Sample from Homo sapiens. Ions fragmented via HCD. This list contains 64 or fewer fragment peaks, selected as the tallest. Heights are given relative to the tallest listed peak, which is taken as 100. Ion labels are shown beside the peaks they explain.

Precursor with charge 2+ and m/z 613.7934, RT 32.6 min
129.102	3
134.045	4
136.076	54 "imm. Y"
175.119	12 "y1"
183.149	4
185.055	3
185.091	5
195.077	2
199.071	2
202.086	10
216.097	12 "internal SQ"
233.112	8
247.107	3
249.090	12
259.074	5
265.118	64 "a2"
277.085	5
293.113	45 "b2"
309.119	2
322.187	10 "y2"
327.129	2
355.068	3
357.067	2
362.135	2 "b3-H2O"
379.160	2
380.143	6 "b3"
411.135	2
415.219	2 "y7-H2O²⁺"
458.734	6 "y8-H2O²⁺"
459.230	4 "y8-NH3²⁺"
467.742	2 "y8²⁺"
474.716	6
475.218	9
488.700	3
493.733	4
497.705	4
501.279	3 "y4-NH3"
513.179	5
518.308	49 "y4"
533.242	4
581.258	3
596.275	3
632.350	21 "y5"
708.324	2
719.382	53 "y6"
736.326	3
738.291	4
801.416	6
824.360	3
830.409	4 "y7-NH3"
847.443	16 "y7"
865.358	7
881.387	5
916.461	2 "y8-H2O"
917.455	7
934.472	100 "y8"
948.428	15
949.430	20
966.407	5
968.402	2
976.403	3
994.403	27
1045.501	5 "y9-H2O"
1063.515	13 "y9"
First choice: YESQSNPVFR
Match confidence: near certain
Monoisotopic mass: 1225.5728 Da | Intensity explained: 68% | Source protein: Chloride channel CLIC-like protein 1 (CLCC1, Q96S66) | Position in protein: 89-98 | Order not fixed by the main ion series: P7-V8